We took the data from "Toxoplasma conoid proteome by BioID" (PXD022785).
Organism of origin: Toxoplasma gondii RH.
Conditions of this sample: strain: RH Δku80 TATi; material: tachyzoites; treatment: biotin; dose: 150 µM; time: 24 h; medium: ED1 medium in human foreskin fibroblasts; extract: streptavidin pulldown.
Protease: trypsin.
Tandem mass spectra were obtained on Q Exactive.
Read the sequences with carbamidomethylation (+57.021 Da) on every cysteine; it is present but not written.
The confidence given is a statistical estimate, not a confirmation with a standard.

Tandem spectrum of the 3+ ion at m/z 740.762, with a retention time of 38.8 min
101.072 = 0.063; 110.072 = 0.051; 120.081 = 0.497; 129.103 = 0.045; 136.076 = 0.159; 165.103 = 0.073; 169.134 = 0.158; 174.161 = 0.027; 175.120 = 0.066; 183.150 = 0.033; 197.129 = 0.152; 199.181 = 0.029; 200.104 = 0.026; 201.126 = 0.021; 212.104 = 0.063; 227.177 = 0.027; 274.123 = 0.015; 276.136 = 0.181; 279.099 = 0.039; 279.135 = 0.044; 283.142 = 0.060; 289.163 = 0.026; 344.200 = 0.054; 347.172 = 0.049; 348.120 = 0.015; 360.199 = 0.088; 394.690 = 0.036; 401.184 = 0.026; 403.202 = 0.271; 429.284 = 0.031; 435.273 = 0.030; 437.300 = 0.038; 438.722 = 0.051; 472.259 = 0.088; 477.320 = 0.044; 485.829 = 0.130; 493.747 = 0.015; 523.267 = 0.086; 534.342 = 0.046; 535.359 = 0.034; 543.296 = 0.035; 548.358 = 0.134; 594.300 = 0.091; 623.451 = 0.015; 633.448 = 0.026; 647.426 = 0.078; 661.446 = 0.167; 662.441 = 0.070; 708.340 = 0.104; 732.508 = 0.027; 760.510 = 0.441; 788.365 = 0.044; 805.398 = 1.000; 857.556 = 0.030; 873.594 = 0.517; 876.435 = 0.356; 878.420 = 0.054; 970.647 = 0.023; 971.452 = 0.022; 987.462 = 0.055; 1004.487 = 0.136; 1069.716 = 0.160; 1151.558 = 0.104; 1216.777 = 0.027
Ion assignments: 805.398 y7, 873.594 b8, 120.081 F immonium, 760.510 b7, 876.435 y8, 403.202 y7²⁺, 276.136 internal FQ, 661.446 b6, 1069.716 b10, 136.076 Y immonium, 169.134 internal PV-CO, 197.129 internal PV, 1004.487 y9, 548.358 b5, 485.829 b9²⁺, 708.340 y6, 1151.558 y10, 594.300 y5, 472.259 internal PVFQ, 360.199 y3, 523.267 y4, 175.120 y1, 212.104 internal PN, 101.072 Q immonium, 283.142 internal APN, 987.462 y9-NH3, 344.200 internal PVF, 110.072 H immonium, 438.722 y8²⁺, 347.172 internal FQA, 788.365 y7-NH3, 477.320 b4, 437.300 b8²⁺, 394.690 y7-NH3²⁺, 543.296 internal PVFQA, 535.359 b10²⁺, 435.273 internal LLHA, 199.181 a2, 227.177 b2, 1216.777 b11, 200.104 internal QA, 289.163 y2, 633.448 a6, 970.647 b9
Leading candidate: LLLHALVIPVFQAPNAYANR (secure, 99%)
Mods: none
Intensity explained: 89%
Precursor neutral mass: 2219.264 Da
Order not fixed by the main ion series: L3-H4